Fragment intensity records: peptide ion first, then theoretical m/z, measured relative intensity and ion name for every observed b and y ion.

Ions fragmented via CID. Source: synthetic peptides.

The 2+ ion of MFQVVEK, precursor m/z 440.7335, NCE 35
	147.113,0.03 "y1"
	276.155,0.06 "y2"
	279.116,0.30 "b2"
	301.679,0.01 "y5^2"
	375.213,0.12 "y6^2"
	375.224,0.12 "y3"
	407.175,0.09 "b3"
	474.292,0.17 "y4"
	506.243,0.05 "b4"
	602.351,1.00 "y5"
	605.312,0.04 "b5"
	734.354,0.06 "b6"
	749.419,0.61 "y6"

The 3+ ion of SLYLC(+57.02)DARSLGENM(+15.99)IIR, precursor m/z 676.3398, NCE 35
	201.123,0.03 "b2"
	201.147,0.03 "y3^2"
	274.665,0.01 "y4^2"
	288.203,0.03 "y2"
	331.686,0.01 "y5^2"
	364.187,0.10 "b3"
	396.208,0.01 "y6^2"
	401.287,0.03 "y3"
	424.718,0.03 "y7^2"
	477.271,0.05 "b4"
	481.260,0.02 "y8^2"
	490.237,0.04 "b8^2"
	524.776,0.06 "y9^2"
	533.753,0.06 "b9^2"
	548.323,0.02 "y4"
	590.295,0.09 "b10^2"
	602.827,0.04 "y10^2"
	618.806,0.06 "b11^2"
	637.301,0.03 "b5"
	638.346,0.10 "y11^2"
	662.365,0.08 "y5"
	683.327,0.01 "b12^2"
	695.859,0.11 "y12^2"
	752.328,0.02 "b6"
	775.874,0.53 "y13^2"
	791.408,0.06 "y6"
	813.866,0.07 "b14^2"
	823.365,0.03 "b7"
	832.416,0.50 "y14^2"
	848.429,0.32 "y7"
	870.408,0.09 "b15^2"
	913.948,1.00 "y15^2"
	926.950,0.25 "b16^2"
	961.514,0.02 "y8"
	979.467,0.02 "b8"
	1048.546,0.04 "y9"
	1066.499,0.03 "b9"
	1179.583,0.03 "b10"
	1204.647,0.01 "y10"
	1236.604,0.01 "b11"
	1365.647,0.01 "b12"
	1479.690,0.01 "b13"

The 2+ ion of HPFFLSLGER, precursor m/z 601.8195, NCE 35
	175.119,0.01 "y1"
	235.119,0.44 "b2"
	281.153,0.01 "y5^2"
	304.162,0.01 "y2"
	361.183,0.05 "y3"
	365.190,0.02 "b6^2"
	382.187,0.01 "b3"
	411.229,0.01 "y7^2"
	421.732,0.01 "b7^2"
	450.242,0.01 "b8^2"
	474.267,0.05 "y4"
	484.764,0.02 "y8^2"
	514.764,0.01 "b9^2"
	529.256,0.11 "b4"
	533.290,1.00 "y9^2"
	561.299,0.08 "y5"
	642.340,0.02 "b5"
	674.383,0.05 "y6"
	729.372,0.02 "b6"
	821.452,0.23 "y7"
	842.456,0.02 "b7"
	899.477,0.01 "b8"
	968.520,0.88 "y8"
	1028.520,0.03 "b9"
	1065.573,0.22 "y9"

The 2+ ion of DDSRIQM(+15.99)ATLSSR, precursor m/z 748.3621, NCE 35
	231.061,0.01 "b2"
	262.151,0.01 "y2"
	317.680,0.01 "y6^2"
	318.093,0.01 "b3"
	349.183,0.01 "y3"
	358.172,0.01 "b6^2"
	431.690,0.01 "b7^2"
	455.227,0.01 "y8^2"
	462.267,0.01 "y4"
	467.208,0.01 "b8^2"
	474.194,0.01 "b4"
	517.732,0.01 "b9^2"
	563.315,0.01 "y5"
	574.274,0.01 "b10^2"
	587.278,0.01 "b5"
	617.790,0.01 "b11^2"
	633.335,1.00 "y11^2"
	661.306,0.01 "b12^2"
	690.849,0.17 "y12^2"
	715.337,0.01 "b6"
	781.387,0.01 "y7"
	862.372,0.01 "b7"
	909.446,0.02 "y8"
	933.409,0.01 "b8"
	1022.530,0.01 "y9"
	1034.457,0.01 "b9"
	1147.541,0.01 "b10"
	1234.573,0.01 "b11"
	1321.605,0.01 "b12"